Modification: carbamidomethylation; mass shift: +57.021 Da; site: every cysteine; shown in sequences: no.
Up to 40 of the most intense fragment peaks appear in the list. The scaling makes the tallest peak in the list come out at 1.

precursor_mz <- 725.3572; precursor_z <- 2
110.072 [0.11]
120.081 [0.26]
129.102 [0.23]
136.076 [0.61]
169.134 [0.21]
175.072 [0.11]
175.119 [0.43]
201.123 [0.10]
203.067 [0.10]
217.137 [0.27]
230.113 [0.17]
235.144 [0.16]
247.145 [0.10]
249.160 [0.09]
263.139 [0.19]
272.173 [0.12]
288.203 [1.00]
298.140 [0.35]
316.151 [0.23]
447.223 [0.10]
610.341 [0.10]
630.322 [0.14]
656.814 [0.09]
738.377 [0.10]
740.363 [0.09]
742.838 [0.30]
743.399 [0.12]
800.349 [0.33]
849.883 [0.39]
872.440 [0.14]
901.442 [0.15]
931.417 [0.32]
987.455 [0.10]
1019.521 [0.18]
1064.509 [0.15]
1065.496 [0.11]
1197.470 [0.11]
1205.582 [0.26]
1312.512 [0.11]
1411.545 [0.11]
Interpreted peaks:
120.081  imm(F)
175.119  y1
217.137  a2
272.173  y2
630.322  y5
743.399  y6
1019.521  y8
1205.582  y10
Match: IMGEFEITEQPR
Assignment confidence: very high
Modified residues: none; Calculated monoisotopic mass: 1448.6970 Da; Cleavages seen: 6 of 11; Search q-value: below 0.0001; Source protein: Protein OSCP1 (OSCP1, Q8WVF1); Observed mass: 1448.700 Da; Order taken from the database: I1-M2, G3-E4, F5-E6, T8-Q10

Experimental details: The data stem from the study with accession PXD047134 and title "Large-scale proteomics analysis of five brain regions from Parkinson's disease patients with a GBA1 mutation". The sample was taken from Homo sapiens. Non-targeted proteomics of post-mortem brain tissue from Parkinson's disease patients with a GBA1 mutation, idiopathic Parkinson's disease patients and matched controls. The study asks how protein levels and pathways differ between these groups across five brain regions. Sample conditions: material: brain tissue; clinical group: control. The protein sample was treated with trypsin for digestion. Mass spectrometer: Q Exactive HF. Fragmentation method: HCD.